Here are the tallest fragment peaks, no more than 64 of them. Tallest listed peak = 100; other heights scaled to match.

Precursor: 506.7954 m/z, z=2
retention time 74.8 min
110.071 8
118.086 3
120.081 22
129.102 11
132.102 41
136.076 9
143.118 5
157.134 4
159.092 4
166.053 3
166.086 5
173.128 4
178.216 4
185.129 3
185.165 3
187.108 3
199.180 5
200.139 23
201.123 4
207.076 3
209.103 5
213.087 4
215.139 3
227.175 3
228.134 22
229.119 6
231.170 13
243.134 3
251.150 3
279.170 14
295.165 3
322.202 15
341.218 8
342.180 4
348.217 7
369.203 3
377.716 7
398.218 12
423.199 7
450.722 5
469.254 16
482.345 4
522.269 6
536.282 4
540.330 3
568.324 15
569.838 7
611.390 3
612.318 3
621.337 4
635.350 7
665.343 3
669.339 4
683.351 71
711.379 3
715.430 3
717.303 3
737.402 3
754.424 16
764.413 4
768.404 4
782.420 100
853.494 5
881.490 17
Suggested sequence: FLHAVDVVL
Confidence in the match: 99%
PTMs: none | Error: +0.9 ppm | Bonds covered: 6 of 8 | Stretches of unproven order: F1-H3
What each peak is:
mz,ion
782.420,b7
683.351,b6
132.102,y1
120.081,Imm-F
881.490,b8
469.254,b4
754.424,a7
568.324,b5
231.170,y2
398.218,b3
110.071,Imm-H
423.199,internal-HAVD
209.103,internal-HA
853.494,a8
764.413,b7-H2O
342.180,b6^2
251.150,internal-LH
665.343,b6-H2O
540.330,a5

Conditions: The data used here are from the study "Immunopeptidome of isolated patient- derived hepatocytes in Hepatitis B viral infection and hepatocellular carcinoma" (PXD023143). Sample species: Homo sapiens. Conditions of this sample: extract: HLA-I bound peptides (immunoprecipitation). Enzyme field: none; sample not digested. Instrument used: Orbitrap Fusion Lumos. Fragmentation used: HCD.